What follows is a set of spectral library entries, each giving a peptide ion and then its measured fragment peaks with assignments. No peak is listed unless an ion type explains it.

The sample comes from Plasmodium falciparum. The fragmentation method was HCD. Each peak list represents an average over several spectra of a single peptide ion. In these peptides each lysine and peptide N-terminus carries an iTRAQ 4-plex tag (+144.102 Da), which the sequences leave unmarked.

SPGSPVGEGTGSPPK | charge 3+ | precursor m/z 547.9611
(145.108;26) "cleaved tag"
(232.140;12) "b(1)"
(291.215;100) "y(1)"
(301.201;8) "a(2)"
(358.220;6) "a(3)"
(370.257;7) "y(2)-H2O"
(388.268;89) "y(2)"
(455.237;40) "b(4)-H2O"
(473.247;18) "b(4)"
(485.320;63) "y(3)"
(572.351;14) "y(4)"
(611.364;14) "y(5)-H2O"
(669.368;22) "b(6)"
(726.392;15) "b(7)"
(769.435;12) "y(7)-H2O"
(855.434;9) "b(8)"
(955.497;7) "y(9)-H2O"
Posterior probability: 99%

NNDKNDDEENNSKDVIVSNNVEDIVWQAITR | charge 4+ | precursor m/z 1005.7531
(145.107;5) "cleaved tag"
(159.091;12) "Imm-W"
(175.119;18) "y(1)"
(184.073;26) "internal NS-H2O"
(186.123;8) "y(3)-H2O²⁺"
(202.081;9) "internal NS"
(229.093;17) "internal NN"
(245.076;5) "internal DE"
(259.139;5) "y(2)-NH3"
(276.166;10) "y(2)"
(315.144;5) "internal WQ"
(358.162;5) "internal EDI"
(389.250;11) "y(3)"
(415.192;9) "internal VSNN"
(460.288;24) "y(4)"
(488.223;17) "b(3)"
(495.248;22) "b(6)²⁺"
(514.260;5) "internal DIVW"
(552.763;27) "b(7)²⁺"
(571.317;7) "y(5)-NH3"
(588.346;37) "y(5)"
(617.282;9) "b(8)²⁺"
(681.801;9) "b(9)²⁺"
(688.988;42) "b(14)³⁺"
(722.009;44) "b(15)³⁺"
(759.705;33) "b(16)³⁺"
(774.426;100) "y(6)"
(792.726;19) "b(17)³⁺"
(793.059;32) "b(17)³⁺ M+1"
(821.739;6) "b(18)³⁺"
(873.496;55) "y(7)"
(897.768;27) "b(20)³⁺"
(930.785;10) "b(21)³⁺"
(975.461;7) "b(13)²⁺"
(986.582;17) "y(8)"
(1012.141;13) "b(23)³⁺"
(1012.482;30) "b(23)³⁺ M+1"
(1032.975;34) "b(14)²⁺"
(1073.999;10) "b(15)-NH3²⁺"
(1082.508;32) "b(15)²⁺"
(1101.603;30) "y(9)"
(1104.513;6) "b(7)"
(1130.543;8) "b(16)-NH3²⁺"
(1139.050;35) "b(16)²⁺"
(1188.592;21) "b(17)²⁺"
(1230.652;32) "y(10)"
(1346.146;6) "b(20)²⁺"
(1346.630;12) "b(20)²⁺ M+1"
Posterior probability: 99%